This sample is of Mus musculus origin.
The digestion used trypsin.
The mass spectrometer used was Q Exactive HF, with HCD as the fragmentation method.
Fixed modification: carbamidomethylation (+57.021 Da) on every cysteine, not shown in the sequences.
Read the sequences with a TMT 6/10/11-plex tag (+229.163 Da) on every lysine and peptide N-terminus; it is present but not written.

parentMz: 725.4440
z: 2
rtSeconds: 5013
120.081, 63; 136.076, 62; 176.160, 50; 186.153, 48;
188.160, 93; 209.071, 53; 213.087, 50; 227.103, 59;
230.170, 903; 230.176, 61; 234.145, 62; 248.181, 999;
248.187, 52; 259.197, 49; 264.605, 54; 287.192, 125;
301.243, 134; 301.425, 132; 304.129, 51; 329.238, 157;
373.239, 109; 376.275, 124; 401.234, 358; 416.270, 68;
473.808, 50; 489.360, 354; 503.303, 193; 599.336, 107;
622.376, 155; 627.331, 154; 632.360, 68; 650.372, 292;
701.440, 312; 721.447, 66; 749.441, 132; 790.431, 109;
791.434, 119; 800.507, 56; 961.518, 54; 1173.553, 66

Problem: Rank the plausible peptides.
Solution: VSSFVPDLK
Est. probability: 99%

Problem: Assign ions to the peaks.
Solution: y1 (376.275); y2 (489.360); y4 (701.440); y5 (800.507); b1 (329.238); b2 (416.270); b3 (503.303); b4 (650.372); b5 (749.441); b7 (961.518); b4-H2O (632.360); a1 (301.243); a4 (622.376); a5 (721.447); imm. F (120.081); intact tag (230.170)

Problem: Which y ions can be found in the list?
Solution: y1, y2, y4 and y5.